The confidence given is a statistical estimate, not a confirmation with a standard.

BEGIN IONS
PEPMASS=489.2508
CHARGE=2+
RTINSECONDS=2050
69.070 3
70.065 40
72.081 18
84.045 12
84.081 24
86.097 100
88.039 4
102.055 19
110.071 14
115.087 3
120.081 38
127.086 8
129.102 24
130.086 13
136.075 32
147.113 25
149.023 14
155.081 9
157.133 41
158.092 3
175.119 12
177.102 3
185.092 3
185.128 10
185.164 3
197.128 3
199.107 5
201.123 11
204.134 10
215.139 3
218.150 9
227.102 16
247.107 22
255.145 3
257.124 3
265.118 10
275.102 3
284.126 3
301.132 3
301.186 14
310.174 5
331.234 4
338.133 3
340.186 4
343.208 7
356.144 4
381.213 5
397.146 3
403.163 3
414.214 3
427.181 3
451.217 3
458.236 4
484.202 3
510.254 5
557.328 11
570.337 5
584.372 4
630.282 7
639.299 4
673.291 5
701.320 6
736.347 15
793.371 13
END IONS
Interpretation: ALGPEEAYK
Probability: 99%
Modified residues: none | Chemical formula: C44H68N10O15 | Share of listed intensity explained: 60% | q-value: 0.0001 | Observed mass: 976.487 Da | Stretches of unproven order: A1-L2
Peaks accounted for:
147.113: y_1
310.174: y_2
381.213: y_3
510.254: y_4
639.299: y_5
736.347: y_6
793.371: y_7
185.128: b_2
129.102: y_1-H2O
130.086: y_1-NH3
157.133: a_2
127.086: internal-GP-CO
155.081: internal-GP
199.107: internal-PE-CO
227.102: internal-PE
284.126: internal-GPE
338.133: internal-PEE-H2O
356.144: internal-PEE
427.181: internal-PEEA
70.065: immonium P
84.045: immonium E-H2O
84.081: immonium K-NH3
86.097: immonium L/I
102.055: immonium E
136.075: immonium Y

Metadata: Species of origin: Schistosoma mansoni. Experimental condition: material: male posterior third (back end); time: adult, 45 days after mouse infection; sex: male. Proteins were digested with trypsin.